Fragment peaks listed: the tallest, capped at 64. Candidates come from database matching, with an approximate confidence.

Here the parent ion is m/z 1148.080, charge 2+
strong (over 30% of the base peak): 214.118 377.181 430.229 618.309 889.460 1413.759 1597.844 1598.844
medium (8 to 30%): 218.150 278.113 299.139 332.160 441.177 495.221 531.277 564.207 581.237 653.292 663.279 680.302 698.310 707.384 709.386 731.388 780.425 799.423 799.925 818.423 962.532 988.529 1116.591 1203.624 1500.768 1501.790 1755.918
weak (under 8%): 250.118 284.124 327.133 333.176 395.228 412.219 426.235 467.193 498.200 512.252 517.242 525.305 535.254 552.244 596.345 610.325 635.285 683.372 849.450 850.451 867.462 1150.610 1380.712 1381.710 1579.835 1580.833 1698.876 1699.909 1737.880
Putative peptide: VNYYGTPSPLSQVASISTPDAK (0.99)
PTMs: none
Chemical formula: C102H159N25O35
Matched intensity: 79%
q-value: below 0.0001
Protein: Ribosome-recycling factor (frr, P61302)
Protein positions: 43-64
Taxon: Bdellovibrio bacteriovorus
Order not shown by the fragments: V1-N2, P7-S8, P9-L10, A21-K22
Explained peaks:
y(16) M+1: 1598.844
y(16): 1597.844
y(4): 430.229
b(2): 214.118
b(3): 377.181
y(6): 618.309
y(14): 1413.759
y(9): 889.460
y(8): 818.423
y(2): 218.150
y(18): 1755.918
y(12): 1203.624
y(16)++ M+1: 799.925
y(10): 988.529
y(5): 531.277
y(14)++: 707.384
YY-CO internal: 299.139
b(6)-H2O: 680.302
y(16)++: 799.423
b(6): 698.310
y(7): 731.388
y(11): 1116.591
NYY internal: 441.177
NY internal: 278.113
PLSQV internal: 525.305
YY internal: 327.133
NY-CO internal: 250.118
PLSQ internal: 426.235
y(17): 1698.876
PSPL internal: 395.228
y(18)-H2O: 1737.880
PDA internal: 284.124
NYYG internal: 498.200
y(16)-H2O M+1: 1580.833
y(3): 333.176
y(16)-H2O: 1579.835
y(4)-H2O: 412.219

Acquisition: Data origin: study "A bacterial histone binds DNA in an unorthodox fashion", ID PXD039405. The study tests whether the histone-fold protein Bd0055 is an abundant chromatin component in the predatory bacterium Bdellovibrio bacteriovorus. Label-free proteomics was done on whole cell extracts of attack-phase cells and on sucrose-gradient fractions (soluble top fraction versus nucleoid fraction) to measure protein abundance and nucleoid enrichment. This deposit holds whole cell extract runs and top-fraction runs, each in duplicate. Conditions of this sample: organism: Bdellovibrio bacteriovorus; material: cells; extract: whole cell extract; method: Q Exactive, HCD, 120 min gradient. The proteins underwent trypsin digestion. Dissociation method: HCD.